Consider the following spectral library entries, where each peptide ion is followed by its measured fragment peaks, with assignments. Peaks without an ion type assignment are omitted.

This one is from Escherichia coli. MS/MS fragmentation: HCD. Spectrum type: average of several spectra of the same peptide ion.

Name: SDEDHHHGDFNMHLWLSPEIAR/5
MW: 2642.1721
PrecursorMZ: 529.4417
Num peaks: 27
185.128 11 IA internal
199.108 19 PE-CO internal
201.123 6 LS internal
203.066 13 b2
227.102 28 PE internal
229.129 17 y2-NH3
246.156 45 y2
284.166 12 y5-H2O^2
293.171 55 y5^2
359.240 100 y3
470.272 33 y4-H2O
488.283 65 y4
515.684 7 b9^2
520.529 24 b13^3
558.223 14 b14^3
584.193 6 b5
585.335 86 y5
620.250 14 b15^3
637.234 6 b11-H2O^2
646.239 30 b11^2
657.944 8 b16^3
711.760 33 b12^2
721.253 10 b6
771.284 7 b13-H2O^2
780.289 45 b13^2
836.831 27 b14^2
1422.512 13 b12
Match confidence: 99%

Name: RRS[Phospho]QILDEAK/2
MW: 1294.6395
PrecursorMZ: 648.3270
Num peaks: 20
129.102 14 y1-H2O
130.086 6 y1-NH3
147.113 11 y1
200.139 2 y2-H2O
218.150 10 y2
313.209 4 b2
329.181 8 y3-H2O
347.191 4 y3
382.231 2 b3-H3PO4
417.720 2 b6^2
426.246 11 b7-H3PO4^2
462.219 4 y4
475.234 12 b7^2
490.767 5 b8-H3PO4^2
526.287 4 b9-H3PO4^2
539.755 10 b8^2
599.338 100 p-H3PO4^2
639.322 4 p-H2O^2
851.485 4 b7-H3PO4
949.461 4 b7
Match confidence: 99%

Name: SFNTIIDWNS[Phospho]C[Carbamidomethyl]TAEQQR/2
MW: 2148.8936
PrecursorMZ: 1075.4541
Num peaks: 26
175.119 27 y1
198.087 31 NT-H2O internal
207.113 24 a2
216.097 25 NT internal
235.107 24 b2
303.176 16 y2
349.150 17 b3
431.236 43 y3
432.187 86 b4-H2O
450.198 63 b4
535.286 9 a5
545.271 53 b5-H2O
560.278 25 y4
563.281 12 b5
631.315 28 y5
732.361 14 y6
892.392 18 y7
961.414 29 y8-H3PO4
1059.394 10 y8
1261.537 62 y10-H3PO4
1359.522 30 y10
1376.562 100 y11-H3PO4
1474.537 32 y11
1489.648 87 y12-H3PO4
1587.623 32 y12
1602.726 13 y13-H3PO4
Match confidence: 99%